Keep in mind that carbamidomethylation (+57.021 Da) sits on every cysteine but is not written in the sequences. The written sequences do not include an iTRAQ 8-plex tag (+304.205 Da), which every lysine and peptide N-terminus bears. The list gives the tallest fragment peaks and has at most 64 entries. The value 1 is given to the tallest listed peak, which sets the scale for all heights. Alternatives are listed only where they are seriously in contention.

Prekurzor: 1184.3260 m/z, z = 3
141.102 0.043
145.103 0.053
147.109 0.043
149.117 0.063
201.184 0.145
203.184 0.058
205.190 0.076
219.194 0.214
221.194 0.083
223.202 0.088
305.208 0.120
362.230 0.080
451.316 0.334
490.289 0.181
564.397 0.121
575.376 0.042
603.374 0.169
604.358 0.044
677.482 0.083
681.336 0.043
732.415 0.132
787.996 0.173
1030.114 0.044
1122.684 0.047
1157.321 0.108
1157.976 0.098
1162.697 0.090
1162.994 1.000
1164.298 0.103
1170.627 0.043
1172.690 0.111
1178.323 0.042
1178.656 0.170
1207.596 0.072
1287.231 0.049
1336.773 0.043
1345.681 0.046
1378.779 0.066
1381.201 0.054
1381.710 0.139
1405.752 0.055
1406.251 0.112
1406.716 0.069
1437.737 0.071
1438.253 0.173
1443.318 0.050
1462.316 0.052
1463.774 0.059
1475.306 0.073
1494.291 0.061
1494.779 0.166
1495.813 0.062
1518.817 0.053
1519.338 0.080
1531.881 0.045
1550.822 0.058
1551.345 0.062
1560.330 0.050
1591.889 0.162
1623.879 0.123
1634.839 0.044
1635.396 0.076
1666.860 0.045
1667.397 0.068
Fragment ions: 1162.994 precursor-CH4SO+++; 451.316 y1; 490.289 b2; 787.996 y12++; 1178.656 precursor-NH3+++; 603.374 b3; 1381.710 b24++ isotope; 732.415 b4; 564.397 y2; 1172.690 y20++; 677.482 y3; 362.230 b1; 1207.596 b8; 1437.737 b25++; 1494.291 b26++; 1550.822 b27++; 1381.201 b24++; 1287.231 y22++; 1345.681 b23++; 1030.114 y17++; 1336.773 y23++; 1178.323 precursor-H2O+++; 575.376 a3
Assignment: GQIEM[Oxidation]VNDTALIQAGDRVTASQAALLLK [very high]
Mods: oxidation on M5; Molecular formula: C139[13C]14H264N42[15N]2O49S; Monoisotopic mass: 3549.9650 Da; Mass error: -2.5 ppm; Explained intensity: 50%; Bond coverage: 14 of 27; Source protein: Large ribosomal subunit protein uL10-like insertion domain-containing protein (PTTT1_LOCUS16988, A0A8J9X1H6); Residues: 150-177; Protein's organism: Phaeodactylum tricornutum

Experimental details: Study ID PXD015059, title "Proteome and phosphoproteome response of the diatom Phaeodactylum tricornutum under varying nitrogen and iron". Source organism: Phaeodactylum tricornutum. Experimental condition: material: cells. The protease used was trypsin. The measurements were made on LTQ Orbitrap Velos.